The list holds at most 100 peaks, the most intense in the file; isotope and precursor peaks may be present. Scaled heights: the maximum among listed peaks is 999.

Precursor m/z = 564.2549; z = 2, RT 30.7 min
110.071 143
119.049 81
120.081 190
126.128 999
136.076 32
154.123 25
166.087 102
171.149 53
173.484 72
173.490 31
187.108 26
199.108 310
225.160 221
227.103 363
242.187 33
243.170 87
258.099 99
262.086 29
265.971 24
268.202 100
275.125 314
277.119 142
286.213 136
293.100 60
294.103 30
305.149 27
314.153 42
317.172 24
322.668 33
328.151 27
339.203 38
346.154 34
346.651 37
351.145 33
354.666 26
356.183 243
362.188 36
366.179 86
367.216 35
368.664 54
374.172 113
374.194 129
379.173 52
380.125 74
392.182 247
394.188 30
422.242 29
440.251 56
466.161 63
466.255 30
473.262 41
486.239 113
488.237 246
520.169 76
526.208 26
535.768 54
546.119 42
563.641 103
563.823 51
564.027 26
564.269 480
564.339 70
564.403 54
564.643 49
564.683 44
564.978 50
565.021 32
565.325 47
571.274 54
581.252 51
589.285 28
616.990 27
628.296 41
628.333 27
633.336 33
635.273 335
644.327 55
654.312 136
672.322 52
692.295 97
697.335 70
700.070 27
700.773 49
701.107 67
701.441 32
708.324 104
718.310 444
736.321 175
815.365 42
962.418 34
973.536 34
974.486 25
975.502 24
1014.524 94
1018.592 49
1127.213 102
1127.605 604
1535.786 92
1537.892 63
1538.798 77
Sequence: HHVNM(ox)TPEF, 99%
Elemental formula: C49H70N14O15S
Theoretical neutral mass: 1126.4866 Da
Bonds covered: 6 of 8
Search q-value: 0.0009
Source protein: Interferon-induced helicase C domain-containing protein 1 (IFIH1, Q9BYX4)
Taxon: Homo sapiens
Neutral mass: 1126.495 Da
Order not shown by the fragments: P7-E8
Ions assigned: imm(H) (110.071), imm(F) (120.081), y1 (166.087), b2 (275.125), y2-H2O (277.119), int TPE (328.151), b3-H2O (356.183), b6^2+ (368.664), y3-H2O (374.172), b3 (374.194), y3 (392.182), b4 (488.237), b5-CH4SO (571.274), b5 (635.273), b6-CH4SO (672.322), a6 (708.324), b6-H2O (718.310), b6 (736.321), b7-H2O (815.365), b8 (962.418)

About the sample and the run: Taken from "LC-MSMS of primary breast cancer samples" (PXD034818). Organism of origin: Homo sapiens. MHC I-associated peptides were eluted from fresh frozen tumours, labelled with TMTzero and desalted on C18. They were analysed by nanoLC (C18, 90 min gradient) on an Orbitrap Fusion with HCD MS/MS. Sample conditions: material: primary breast tumour tissue; clinical group: breast cancer; treatment: none (no chemotherapy before resection); extract: MHC class I-associated peptides. The workflow contained no protease digestion step. The instrument in this experiment was Orbitrap Fusion.